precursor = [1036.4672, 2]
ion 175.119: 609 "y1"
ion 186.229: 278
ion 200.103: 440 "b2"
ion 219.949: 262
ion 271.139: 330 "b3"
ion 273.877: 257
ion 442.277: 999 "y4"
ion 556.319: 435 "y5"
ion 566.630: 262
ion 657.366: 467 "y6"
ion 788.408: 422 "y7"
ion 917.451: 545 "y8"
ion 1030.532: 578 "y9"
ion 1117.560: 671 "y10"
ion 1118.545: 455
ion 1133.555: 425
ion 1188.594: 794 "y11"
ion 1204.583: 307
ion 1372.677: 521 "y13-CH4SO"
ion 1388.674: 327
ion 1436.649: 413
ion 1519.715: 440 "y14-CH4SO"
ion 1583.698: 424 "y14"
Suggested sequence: AQASMM[Oxidation]TM[Oxidation]ASLEMTNPAVR
Match confidence: leaning, 75%
Close rivals: AQASM[Oxidation]M[Oxidation]TMASLEMTNPAVR [doubtful, 15%]; AQASM[Oxidation]MTM[Oxidation]ASLEMTNPAVR [doubtful, 10%]
Protein: Spore coat protein (BATR1942_02180, A0ABM5LUP9) | Residues: 107-125 | Measured neutral mass: 2070.920 Da

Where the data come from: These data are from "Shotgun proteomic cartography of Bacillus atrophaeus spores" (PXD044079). The specimen is from Bacillus atrophaeus ATCC 9372. Sample details: strain: ATCC 9372; material: spores; extract: SDS-PAGE single band, trypsin digest. The digestion used trypsin. Acquired on Q Exactive HF.